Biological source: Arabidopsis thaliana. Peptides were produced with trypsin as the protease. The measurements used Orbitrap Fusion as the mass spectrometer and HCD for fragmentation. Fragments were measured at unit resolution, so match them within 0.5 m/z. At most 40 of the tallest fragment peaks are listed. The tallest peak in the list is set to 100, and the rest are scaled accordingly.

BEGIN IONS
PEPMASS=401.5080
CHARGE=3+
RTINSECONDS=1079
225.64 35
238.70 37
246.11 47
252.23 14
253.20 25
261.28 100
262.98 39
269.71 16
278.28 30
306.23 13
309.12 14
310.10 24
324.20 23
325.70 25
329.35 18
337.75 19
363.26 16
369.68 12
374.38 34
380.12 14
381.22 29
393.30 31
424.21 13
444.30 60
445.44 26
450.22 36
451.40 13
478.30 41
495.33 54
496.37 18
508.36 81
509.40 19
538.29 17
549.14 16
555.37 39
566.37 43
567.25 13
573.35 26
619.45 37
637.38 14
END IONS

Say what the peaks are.
y2 (246.11); b3-H2O (306.23); b3 (324.20); b4-H2O (363.26); b4 (381.22); y3 (393.30); b5 (495.33); b5 isotope (496.37); y4 (508.36); y4 isotope (509.40); y10++ or b6 (566.37); y5 (637.38)

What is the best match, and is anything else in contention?
ADHGNAEDM(ox)VK (99%)

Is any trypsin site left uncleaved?
No missed sites.

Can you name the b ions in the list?
b3, b4 and b5.